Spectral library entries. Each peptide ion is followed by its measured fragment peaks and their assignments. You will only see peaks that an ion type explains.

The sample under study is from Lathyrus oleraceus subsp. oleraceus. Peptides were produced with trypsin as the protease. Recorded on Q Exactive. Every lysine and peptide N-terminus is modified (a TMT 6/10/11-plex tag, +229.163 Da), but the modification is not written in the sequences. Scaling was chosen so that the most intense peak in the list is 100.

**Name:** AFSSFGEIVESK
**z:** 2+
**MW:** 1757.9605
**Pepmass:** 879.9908
|| M/Z || Abund || Ion ||
|| 230.170 || 100 || whole tag ||
|| 955.473 || 52 || b7 ||
|| 301.207 || 47 || b1 ||
|| 463.308 || 33 || y2 ||
|| 448.276 || 27 || b2 ||
|| 273.212 || 24 || a1 ||
|| 927.478 || 23 || a7 ||
|| 622.340 || 23 || b4 ||
|| 592.351 || 23 || y3 ||
|| 535.308 || 23 || b3 ||
|| 1068.560 || 21 || b8 ||
|| 691.419 || 19 || y4 ||
|| 826.432 || 18 || b6 ||
|| 376.275 || 18 || y1 ||
|| 594.345 || 13 || a4 ||
|| 420.281 || 13 || a2 ||
|| 741.414 || 11 || a5 ||
|| 990.567 || 11 || y7 ||
|| 769.408 || 10 || b5 ||
|| 1167.623 || 9 || b9 ||
|| 604.328 || 8 || b4-H2O ||
|| 804.503 || 8 || y5 ||
|| 507.313 || 8 || a3 ||
|| 1137.637 || 7 || y8 ||
|| 120.081 || 7 || imm F ||
|| 1224.668 || 5 || y9 ||
|| 334.139 || 5 || internal FGE ||
|| 300.155 || 4 || internal GEI ||
|| 1296.670 || 4 || b10 ||
|| 517.299 || 3 || b3-H2O ||
|| 1040.564 || 3 || a8 ||
|| 933.548 || 3 || y6 ||
|| 1311.706 || 3 || y10 ||
|| 187.071 || 3 || internal GE ||
|| 235.108 || 3 || internal FS ||
|| 207.113 || 2 || internal FS-CO ||
|| 205.097 || 2 || internal FG ||
|| 421.171 || 2 || internal SFGE ||
END
Conf.: secure

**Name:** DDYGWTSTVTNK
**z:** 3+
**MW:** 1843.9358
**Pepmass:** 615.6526
|| M/Z || Abund || Ion ||
|| 680.308 || 100 || b4 ||
|| 591.366 || 68 || y3 ||
|| 230.170 || 59 || whole tag ||
|| 460.224 || 53 || b2 ||
|| 159.092 || 48 || imm W ||
|| 376.275 || 38 || y1 ||
|| 838.390 || 36 || a5 ||
|| 490.319 || 36 || y2 ||
|| 866.387 || 33 || b5 ||
|| 623.287 || 27 || b3 ||
|| 690.434 || 14 || y4 ||
|| 173.128 || 10 || internal TV-CO ||
|| 345.197 || 9 || b1 ||
|| 136.076 || 8 || imm Y ||
|| 791.481 || 8 || y5 ||
|| 1036.460 || 7 || b7-H2O ||
|| 595.292 || 7 || a3 ||
|| 473.292 || 7 || y2-NH3 ||
|| 949.425 || 6 || b6-H2O ||
|| 967.432 || 6 || b6 ||
|| 1137.503 || 5 || b8-H2O ||
|| 878.513 || 5 || y6 ||
|| 201.123 || 4 || internal TV ||
|| 574.340 || 4 || y3-NH3 ||
|| 652.313 || 4 || a4 ||
|| 573.354 || 3 || y3-H2O ||
END
Conf.: secure

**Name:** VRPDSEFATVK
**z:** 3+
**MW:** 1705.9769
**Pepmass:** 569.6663
|| M/Z || Abund || Ion ||
|| 697.419 || 100 || b4 ||
|| 230.170 || 72 || whole tag ||
|| 376.275 || 60 || y1 ||
|| 913.493 || 60 || b6 ||
|| 885.496 || 59 || a6 ||
|| 120.081 || 48 || imm F ||
|| 1032.567 || 43 || a7 ||
|| 1706.979 || 42 || p ||
|| 1060.564 || 38 || b7 ||
|| 475.344 || 37 || y2 ||
|| 576.391 || 33 || y3 ||
|| 1131.605 || 27 || b8 ||
|| 1214.645 || 27 || b9-H2O ||
|| 680.393 || 25 || b4-NH3 ||
|| 468.313 || 23 || b2-NH3 ||
|| 896.467 || 23 || b6-NH3 ||
|| 1204.655 || 23 || a9 ||
|| 647.428 || 22 || y4 ||
|| 1103.603 || 21 || a8 ||
|| 767.426 || 16 || b5-NH3 ||
|| 1232.648 || 12 || b9 ||
|| 485.339 || 11 || b2 ||
|| 784.451 || 10 || b5 ||
|| 794.498 || 8 || y5 ||
|| 301.244 || 6 || a1 ||
|| 1010.566 || 6 || y7 ||
|| 329.238 || 6 || b1 ||
|| 112.087 || 5 || imm R-NH3 ||
END
Conf.: secure

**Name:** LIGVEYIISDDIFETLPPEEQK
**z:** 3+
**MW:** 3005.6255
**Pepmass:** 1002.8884
|| M/Z || Abund || Ion ||
|| 956.525 || 100 || y6 ||
|| 904.534 || 78 || b6 ||
|| 741.470 || 60 || b5 ||
|| 1017.618 || 54 || b7 ||
|| 859.472 || 31 || y5 ||
|| 1447.787 || 18 || b11 ||
|| 230.170 || 17 || whole tag ||
|| 136.076 || 16 || imm Y ||
|| 1130.702 || 14 || b8 ||
|| 612.428 || 14 || b4 ||
|| 120.081 || 12 || imm F ||
|| 504.334 || 12 || y2 ||
|| 633.377 || 11 || y3 ||
|| 513.359 || 11 || b3 ||
|| 376.275 || 11 || y1 ||
|| 343.254 || 11 || b1 ||
|| 318.093 || 10 || internal SDD ||
|| 456.338 || 9 || b2 ||
|| 431.177 || 9 || internal ISDD ||
|| 762.419 || 9 || y4 ||
|| 876.540 || 7 || a6 ||
|| 201.123 || 5 || internal IS ||
|| 277.118 || 5 || internal FE ||
|| 584.433 || 4 || a4 ||
|| 227.103 || 4 || internal PE ||
|| 938.511 || 3 || y6-H2O ||
|| 713.476 || 3 || a5 ||
|| 989.623 || 3 || a7 ||
|| 315.259 || 3 || a1 ||
|| 453.199 || 3 || internal PPEE ||
|| 249.123 || 3 || internal FE-CO ||
|| 581.256 || 3 || internal PPEEQ ||
|| 1332.767 || 3 || b10 ||
|| 1217.730 || 3 || b9 ||
|| 199.108 || 3 || internal PE-CO ||
|| 356.145 || 3 || internal PEE ||
|| 487.306 || 2 || y2-NH3 ||
|| 203.066 || 2 || internal SD ||
|| 744.408 || 2 || y4-H2O ||
|| 324.155 || 2 || internal PPE ||
|| 1170.654 || 2 || y8 ||
|| 615.365 || 2 || y3-H2O ||
|| 1069.610 || 2 || y7 ||
|| 428.343 || 2 || a2 ||
|| 195.113 || 1 || internal PP ||
|| 229.118 || 1 || internal VE ||
|| 484.204 || 1 || internal PEEQ ||
END
Conf.: secure